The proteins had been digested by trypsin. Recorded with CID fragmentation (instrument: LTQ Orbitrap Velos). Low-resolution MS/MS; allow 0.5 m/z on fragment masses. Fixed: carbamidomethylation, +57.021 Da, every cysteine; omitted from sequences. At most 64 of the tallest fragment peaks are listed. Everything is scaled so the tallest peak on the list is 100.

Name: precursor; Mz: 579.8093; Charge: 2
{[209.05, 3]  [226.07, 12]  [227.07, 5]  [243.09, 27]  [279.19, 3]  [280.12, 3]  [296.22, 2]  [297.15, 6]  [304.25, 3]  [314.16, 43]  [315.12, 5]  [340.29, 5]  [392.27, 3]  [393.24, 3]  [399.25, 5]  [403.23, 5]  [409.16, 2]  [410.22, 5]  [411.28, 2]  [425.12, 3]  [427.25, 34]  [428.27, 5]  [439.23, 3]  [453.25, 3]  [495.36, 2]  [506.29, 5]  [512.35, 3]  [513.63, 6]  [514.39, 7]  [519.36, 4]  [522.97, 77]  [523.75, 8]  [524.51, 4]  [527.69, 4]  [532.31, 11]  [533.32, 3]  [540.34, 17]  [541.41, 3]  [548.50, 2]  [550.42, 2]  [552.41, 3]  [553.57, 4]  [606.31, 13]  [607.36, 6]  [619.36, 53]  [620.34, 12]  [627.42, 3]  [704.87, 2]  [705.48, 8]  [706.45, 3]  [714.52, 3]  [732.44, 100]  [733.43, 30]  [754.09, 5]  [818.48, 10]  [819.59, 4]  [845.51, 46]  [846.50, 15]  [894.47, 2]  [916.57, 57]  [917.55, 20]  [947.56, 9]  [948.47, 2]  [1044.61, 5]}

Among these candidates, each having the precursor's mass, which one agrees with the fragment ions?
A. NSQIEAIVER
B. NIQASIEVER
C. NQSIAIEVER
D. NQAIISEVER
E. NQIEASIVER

Candidate D.

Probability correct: 0.99
Annotated peaks: 732.44: y(6); 522.97: y(9)++; 916.57: y(8); 619.36: y(5); 845.51: y(7); 314.16: b(3); 427.25: b(4); 733.43: y(6) isotope; 243.09: b(2); 917.55: y(8) isotope; 540.34: b(5); 846.50: y(7) isotope; 226.07: b(2)-NH3; 620.34: y(5) isotope; 532.31: y(4); 297.15: b(3)-NH3; 428.27: b(4) isotope; 1044.61: y(9); 399.25: a(4); 410.22: b(4)-NH3; 403.23: y(3); 541.41: b(5) isotope; 304.25: y(2); 533.32: y(4) isotope; 512.35: a(5); 627.42: b(6); 409.16: b(4)-H2O; 296.22: b(3)-H2O